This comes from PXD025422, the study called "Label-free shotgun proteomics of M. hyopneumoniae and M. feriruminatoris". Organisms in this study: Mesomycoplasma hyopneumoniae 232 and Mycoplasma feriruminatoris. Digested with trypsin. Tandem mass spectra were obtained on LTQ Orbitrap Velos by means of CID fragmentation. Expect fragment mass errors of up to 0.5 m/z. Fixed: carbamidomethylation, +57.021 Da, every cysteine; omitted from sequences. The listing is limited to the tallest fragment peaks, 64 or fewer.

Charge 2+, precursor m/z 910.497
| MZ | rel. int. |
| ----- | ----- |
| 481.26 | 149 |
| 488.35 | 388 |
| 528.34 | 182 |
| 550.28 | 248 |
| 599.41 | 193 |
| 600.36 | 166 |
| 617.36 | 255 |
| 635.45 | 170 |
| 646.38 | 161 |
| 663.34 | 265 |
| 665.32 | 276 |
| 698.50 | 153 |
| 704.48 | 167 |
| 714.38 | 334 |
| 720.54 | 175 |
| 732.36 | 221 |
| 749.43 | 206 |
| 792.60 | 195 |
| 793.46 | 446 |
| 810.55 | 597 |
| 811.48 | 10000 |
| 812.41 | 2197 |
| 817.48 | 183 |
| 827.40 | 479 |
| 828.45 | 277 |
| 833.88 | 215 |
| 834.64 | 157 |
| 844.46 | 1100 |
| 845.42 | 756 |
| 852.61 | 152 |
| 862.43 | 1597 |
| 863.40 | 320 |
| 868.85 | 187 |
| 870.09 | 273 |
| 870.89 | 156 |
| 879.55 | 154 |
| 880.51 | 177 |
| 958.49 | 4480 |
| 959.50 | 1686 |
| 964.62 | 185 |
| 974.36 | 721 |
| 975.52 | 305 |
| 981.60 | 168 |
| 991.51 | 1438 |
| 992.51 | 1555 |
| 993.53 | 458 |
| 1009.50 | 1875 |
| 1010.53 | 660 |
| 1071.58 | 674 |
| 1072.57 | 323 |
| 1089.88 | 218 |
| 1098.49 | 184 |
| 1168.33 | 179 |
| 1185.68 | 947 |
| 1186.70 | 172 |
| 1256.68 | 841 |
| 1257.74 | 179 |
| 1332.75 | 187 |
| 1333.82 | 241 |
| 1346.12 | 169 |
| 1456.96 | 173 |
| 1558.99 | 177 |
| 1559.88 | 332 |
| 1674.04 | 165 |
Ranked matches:
1. SLYSLANLFPPELIDK, 0.99
PTMs: none; Molecular formula: C86H134N18O25; Calculated mass: 1818.9768 Da; Bond coverage: 8 of 15; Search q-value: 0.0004; Species: Mesomycoplasma hyopneumoniae; Measured neutral mass: 1818.979 Da
Fragment assignments: 811.48 -> y7; 958.49 -> y8; 812.41 -> y7 isotope; 1009.50 -> b9; 959.50 -> y8 isotope; 862.43 -> b8; 992.51 -> b9-NH3; 991.51 -> b9-H2O; 844.46 -> b8-H2O; 1185.68 -> y10; 1256.68 -> y11; 1071.58 -> y9; 1010.53 -> b9 isotope; 810.55 -> y14^2; 993.53 -> b9-NH3 isotope; 793.46 -> y7-H2O; 488.35 -> y4; 714.38 -> y6; 1072.57 -> y9 isotope; 863.40 -> b8 isotope; 732.36 -> b7-NH3; 749.43 -> b7; 1257.74 -> y11 isotope; 1186.70 -> y10 isotope